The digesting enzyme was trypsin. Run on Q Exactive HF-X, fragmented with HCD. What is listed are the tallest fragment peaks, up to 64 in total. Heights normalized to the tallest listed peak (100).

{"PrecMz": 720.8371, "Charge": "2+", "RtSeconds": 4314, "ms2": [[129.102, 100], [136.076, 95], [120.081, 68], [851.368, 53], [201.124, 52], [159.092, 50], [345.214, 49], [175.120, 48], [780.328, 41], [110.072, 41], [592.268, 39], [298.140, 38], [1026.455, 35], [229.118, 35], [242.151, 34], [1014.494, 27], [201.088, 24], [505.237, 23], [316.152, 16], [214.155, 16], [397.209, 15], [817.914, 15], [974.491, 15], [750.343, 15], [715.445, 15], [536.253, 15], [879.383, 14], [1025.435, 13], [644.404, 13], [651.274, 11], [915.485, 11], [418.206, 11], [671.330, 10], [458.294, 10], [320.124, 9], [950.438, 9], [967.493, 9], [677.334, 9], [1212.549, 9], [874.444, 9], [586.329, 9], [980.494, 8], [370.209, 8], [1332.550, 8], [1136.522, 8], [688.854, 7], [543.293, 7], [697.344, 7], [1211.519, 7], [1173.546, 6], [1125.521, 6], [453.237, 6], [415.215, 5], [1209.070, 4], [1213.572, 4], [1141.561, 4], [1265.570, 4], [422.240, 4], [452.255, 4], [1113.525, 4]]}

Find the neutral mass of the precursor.
Using (m/z − 1.00728) × 2, the mass is 1439.660 Da.

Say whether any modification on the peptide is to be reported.
No.

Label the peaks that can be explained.
y5	536.253
y6 +D	651.274
y7 +V	750.343
y8 +E	879.383
y9 +F	1026.455
y10 +V	1125.521
y11 +S	1212.549
b2 +DL	229.118
b3 +S	316.152
b4 +V	415.215
y1-H2O	129.102
b3-H2O	298.140
b4-H2O	397.209
a2	201.124
immonium F	120.081

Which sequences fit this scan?
DLSVFEVDGNMSK
Confidence: 99%

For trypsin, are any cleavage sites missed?
No missed sites.

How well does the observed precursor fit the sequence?
That is an error of -0.4 ppm, since the calculated m/z is 720.8374.

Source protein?
Histone acetyltransferase KAT6B (Kat6b, Q8BRB7), residues 604 to 616.

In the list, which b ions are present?
b2, b3 and b4.